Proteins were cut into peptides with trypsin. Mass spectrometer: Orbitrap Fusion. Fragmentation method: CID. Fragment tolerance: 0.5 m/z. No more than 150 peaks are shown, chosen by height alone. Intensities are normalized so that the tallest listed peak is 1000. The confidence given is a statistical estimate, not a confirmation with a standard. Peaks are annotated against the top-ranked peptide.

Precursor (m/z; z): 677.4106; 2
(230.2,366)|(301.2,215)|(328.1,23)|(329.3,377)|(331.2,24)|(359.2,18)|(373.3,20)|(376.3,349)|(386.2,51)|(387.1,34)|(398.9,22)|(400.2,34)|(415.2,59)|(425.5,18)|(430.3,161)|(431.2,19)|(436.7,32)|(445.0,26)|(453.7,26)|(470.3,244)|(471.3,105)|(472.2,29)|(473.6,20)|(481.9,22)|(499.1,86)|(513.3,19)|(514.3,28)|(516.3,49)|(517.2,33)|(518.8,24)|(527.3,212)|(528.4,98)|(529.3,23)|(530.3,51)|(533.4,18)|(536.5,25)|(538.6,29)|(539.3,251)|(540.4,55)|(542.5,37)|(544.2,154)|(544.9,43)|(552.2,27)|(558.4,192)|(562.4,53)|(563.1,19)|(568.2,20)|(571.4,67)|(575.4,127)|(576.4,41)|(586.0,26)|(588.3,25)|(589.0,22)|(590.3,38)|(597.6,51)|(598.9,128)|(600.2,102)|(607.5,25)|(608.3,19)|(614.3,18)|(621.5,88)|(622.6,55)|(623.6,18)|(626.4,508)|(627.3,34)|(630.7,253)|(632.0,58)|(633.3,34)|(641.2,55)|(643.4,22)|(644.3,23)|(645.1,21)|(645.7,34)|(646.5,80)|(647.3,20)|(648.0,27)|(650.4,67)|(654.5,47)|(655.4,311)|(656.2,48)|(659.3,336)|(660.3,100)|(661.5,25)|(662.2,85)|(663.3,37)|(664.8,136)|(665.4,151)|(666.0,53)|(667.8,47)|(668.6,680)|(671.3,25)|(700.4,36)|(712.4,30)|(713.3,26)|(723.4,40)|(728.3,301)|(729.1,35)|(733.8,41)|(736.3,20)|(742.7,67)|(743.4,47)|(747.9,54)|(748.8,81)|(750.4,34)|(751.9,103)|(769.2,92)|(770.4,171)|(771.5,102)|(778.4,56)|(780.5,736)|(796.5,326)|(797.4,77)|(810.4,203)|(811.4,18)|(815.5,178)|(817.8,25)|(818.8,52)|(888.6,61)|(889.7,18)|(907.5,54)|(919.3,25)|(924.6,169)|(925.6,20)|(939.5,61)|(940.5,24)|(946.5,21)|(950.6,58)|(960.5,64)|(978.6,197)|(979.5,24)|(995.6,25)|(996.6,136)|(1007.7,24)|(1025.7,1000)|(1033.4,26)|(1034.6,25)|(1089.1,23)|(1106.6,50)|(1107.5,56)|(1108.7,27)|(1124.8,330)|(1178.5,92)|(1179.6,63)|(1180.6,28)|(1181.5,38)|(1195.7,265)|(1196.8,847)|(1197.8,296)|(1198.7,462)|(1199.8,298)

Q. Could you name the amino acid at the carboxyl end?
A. Lysine, symbol K.

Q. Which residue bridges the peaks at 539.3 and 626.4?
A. gap=87.1; residue=serine (S); residue mass=87.0

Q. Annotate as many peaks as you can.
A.
301.2 a1
329.3 b1
376.3 y1
430.3 b2
431.2 b2 isotope
530.3 a3
539.3 y2
558.4 b3
626.4 y3
627.3 y3 isotope
668.6 precursor-H2O 2+
728.3 b4
778.4 y4-H2O
796.5 y4
815.5 b5
907.5 y5-NH3
924.6 y5
925.6 y5 isotope
960.5 b6-H2O
978.6 b6
979.5 b6 isotope
1025.7 y6

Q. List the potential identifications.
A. (+229.16)-VTQK(+42.01)SYK(+229.16) (99%)